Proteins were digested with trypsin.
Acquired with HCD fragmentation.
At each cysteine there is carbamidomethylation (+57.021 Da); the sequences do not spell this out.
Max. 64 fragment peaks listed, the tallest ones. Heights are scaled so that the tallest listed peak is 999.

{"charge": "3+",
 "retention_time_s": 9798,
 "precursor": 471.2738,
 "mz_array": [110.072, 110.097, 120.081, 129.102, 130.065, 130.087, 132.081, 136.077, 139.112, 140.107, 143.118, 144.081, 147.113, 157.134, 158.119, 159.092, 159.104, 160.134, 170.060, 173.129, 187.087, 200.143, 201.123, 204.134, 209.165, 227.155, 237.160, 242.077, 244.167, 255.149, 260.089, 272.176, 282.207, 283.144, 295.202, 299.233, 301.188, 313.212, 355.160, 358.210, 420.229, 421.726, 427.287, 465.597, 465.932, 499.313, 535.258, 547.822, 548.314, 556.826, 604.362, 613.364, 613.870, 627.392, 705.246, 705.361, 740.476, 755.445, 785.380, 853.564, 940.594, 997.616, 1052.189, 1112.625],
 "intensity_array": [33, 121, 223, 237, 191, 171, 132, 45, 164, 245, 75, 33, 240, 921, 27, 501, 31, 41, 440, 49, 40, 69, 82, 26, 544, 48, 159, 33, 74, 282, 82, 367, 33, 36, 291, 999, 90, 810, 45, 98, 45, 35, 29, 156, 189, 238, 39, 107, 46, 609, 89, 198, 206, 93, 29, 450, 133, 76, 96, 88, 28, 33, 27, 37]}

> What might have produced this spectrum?
1. WLN(deam)GSLLRIGPGK (very high)

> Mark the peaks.
y1 (147.113) | y2 (204.134) | y3 (301.188) | y4 (358.210) | y6 (627.392) | y7 (740.476) | y8 (853.564) | y8^2 (427.287) | y9 (940.594) | y10 (997.616) | y10^2 (499.313) | y11^2 (556.826) | y12^2 (613.364) | y1-18 (129.102) | y1-17 (130.087) | y11-18^2 (547.822) | y11-17^2 (548.314) | y12-18^2 (604.362) | a2 (272.176) | precursor-17^3 (465.597) | N(deam)GS-18 internal (242.077) | N(deam)GS internal (260.089) | Imm-W (159.092) | precursor-17^3 iso1 (465.932) | y12^2 iso1 (613.870)

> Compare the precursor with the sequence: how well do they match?
Theoretical m/z = 471.2734, thus error = +0.9 ppm.

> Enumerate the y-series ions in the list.
y1, y2, y3, y4, y6, y7, y8, y9, y10, y11 and y12.

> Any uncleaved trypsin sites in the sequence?
The chain stayed uncut after R8, which makes 1.